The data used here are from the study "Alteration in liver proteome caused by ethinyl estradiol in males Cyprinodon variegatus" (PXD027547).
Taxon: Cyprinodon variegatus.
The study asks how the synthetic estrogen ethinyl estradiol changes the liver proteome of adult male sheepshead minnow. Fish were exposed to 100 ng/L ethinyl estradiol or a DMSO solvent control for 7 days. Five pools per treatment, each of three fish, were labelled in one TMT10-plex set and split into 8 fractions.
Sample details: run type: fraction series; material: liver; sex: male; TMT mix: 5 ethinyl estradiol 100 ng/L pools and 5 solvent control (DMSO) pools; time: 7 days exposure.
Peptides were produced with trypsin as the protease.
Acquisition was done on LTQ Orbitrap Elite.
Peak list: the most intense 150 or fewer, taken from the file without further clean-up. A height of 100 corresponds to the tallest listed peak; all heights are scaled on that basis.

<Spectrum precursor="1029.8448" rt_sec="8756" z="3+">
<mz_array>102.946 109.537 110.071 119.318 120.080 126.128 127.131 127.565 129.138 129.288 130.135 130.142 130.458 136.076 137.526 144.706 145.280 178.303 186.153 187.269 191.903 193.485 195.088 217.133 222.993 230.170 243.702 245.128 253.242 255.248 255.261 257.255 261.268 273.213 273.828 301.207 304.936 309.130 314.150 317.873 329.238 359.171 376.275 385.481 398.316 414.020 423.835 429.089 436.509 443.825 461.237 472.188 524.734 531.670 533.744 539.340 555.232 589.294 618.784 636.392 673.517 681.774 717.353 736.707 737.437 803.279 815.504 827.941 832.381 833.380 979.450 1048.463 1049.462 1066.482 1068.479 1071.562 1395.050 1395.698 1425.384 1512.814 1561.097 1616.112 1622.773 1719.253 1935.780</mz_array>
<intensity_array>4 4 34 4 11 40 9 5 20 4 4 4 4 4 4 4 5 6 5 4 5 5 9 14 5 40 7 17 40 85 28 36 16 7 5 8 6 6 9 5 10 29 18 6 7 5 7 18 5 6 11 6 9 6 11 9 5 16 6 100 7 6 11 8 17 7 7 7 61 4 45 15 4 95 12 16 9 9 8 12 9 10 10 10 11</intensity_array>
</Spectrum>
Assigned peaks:
| m/z | ion |
|---|---|
| 376.275 | y1 |
| 539.340 | y2 |
| 636.392 | y3 |
| 737.437 | y4 |
| 1071.562 | y7 |
| 301.207 | b1 |
| 461.237 | b2 |
| 589.294 | b3 |
| 717.353 | b4 |
| 832.381 | b5 |
| 979.450 | b6 |
| 1066.482 | b7 |
| 1622.773 | b12 |
| 1048.463 | b7-H2O |
| 273.213 | a1 |
| 195.088 | int. HG |
| 217.133 | int. PF-CO |
| 245.128 | int. PF |
| 309.130 | int. HGN |
| 359.171 | int. PFN |
| 110.071 | H immonium |
| 120.080 | F immonium |
| 136.076 | Y immonium |
| 230.170 | cleaved tag |
| 126.128 | tag reporter |
| 127.131 | tag reporter |
| 129.138 | tag reporter |
| 130.135 | tag reporter |
| 130.142 | tag reporter |
| 833.380 | b5 13C |
| 1049.462 | b7-H2O 13C |
Top hit: [TMT6plex]-AC[Carbamidomethyl]QQDFSPFNVVAWHGNYTPYK[TMT6plex]
How sure: very high, 99%
Mods: a TMT 6/10/11-plex tag on the N-terminus, carbamidomethylation on C2 and a TMT 6/10/11-plex tag on K22; Elemental formula: C137[13C]8H205N33[15N]2O38S; Calculated monoisotopic mass: 3086.5115 Da; Mass error: +0.4 ppm; Intensity explained: 56%; Protein match: Homogentisate 1,2-dioxygenase (A0A3Q2CKA6); Position in protein: 255-276; Observed mass: 3086.513 Da; Cleavage: one end was not made by the enzyme; Residues whose order the peaks leave open: P8-V12, A13-H15, G16-Y18